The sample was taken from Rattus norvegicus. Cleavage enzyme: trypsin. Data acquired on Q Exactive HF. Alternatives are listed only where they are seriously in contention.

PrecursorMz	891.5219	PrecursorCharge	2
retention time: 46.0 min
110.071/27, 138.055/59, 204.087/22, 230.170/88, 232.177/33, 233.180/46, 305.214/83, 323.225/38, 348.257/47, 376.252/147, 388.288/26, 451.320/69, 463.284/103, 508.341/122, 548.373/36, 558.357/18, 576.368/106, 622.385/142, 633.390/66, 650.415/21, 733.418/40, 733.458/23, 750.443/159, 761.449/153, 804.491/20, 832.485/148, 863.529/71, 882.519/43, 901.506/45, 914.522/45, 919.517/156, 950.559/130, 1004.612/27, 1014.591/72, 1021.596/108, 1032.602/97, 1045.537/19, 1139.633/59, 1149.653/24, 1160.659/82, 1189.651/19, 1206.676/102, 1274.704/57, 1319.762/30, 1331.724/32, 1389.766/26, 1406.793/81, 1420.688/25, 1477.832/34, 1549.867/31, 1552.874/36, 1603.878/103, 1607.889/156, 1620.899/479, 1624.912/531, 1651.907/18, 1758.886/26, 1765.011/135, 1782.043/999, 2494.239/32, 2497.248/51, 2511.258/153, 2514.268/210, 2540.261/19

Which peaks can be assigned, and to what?
451.32 [y1 +K[TMTpro]], 508.34 [y2 +G], 622.39 [y3 +N], 750.44 [y4 +Q], 863.53 [y5 +I], 950.56 [y6 +S], 1021.60 [y7 +A], 1149.65 [y8 +Q], 1206.68 [y9 +G], 1319.76 [y10 +L], 1406.79 [y11 +S], 376.25 [b1 +[TMTpro]-A], 463.28 [b2 +S], 576.37 [b3 +L], 633.39 [b4 +G], 761.45 [b5 +Q], 832.49 [b6 +A], 919.52 [b7 +S], 1032.60 [b8 +I], 1160.66 [b9 +Q], 1274.70 [b10 +N], 1331.72 [b11 +G], 733.42 [y4-NH3], 1189.65 [y9-NH3], 1389.77 [y11-NH3], 558.36 [b3-H2O], 901.51 [b7-H2O], 1014.59 [b8-H2O], 348.26 [a1], 548.37 [a3], 733.46 [a5], 804.49 [a6], 1004.61 [a8], 882.52 [prec-H2O²⁺], 1782.04 [prec], 305.21 [cleaved tag]

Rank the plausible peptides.
[TMTpro]-ASLGQASIQNGK[TMTpro]
Match confidence: very strong

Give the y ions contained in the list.
y1, y2, y3, y4, y5, y6, y7, y8, y9, y10 and y11.

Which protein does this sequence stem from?
Serine/threonine-protein kinase MARK2 (Mark2, O08679), residues 489 to 500.

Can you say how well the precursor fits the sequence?
Calc. m/z 891.5219, error 0.0 ppm.

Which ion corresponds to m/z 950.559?
The signal at m/z 950.559 is annotated y6: the last 6 residues (SIQNGK), charge 1+.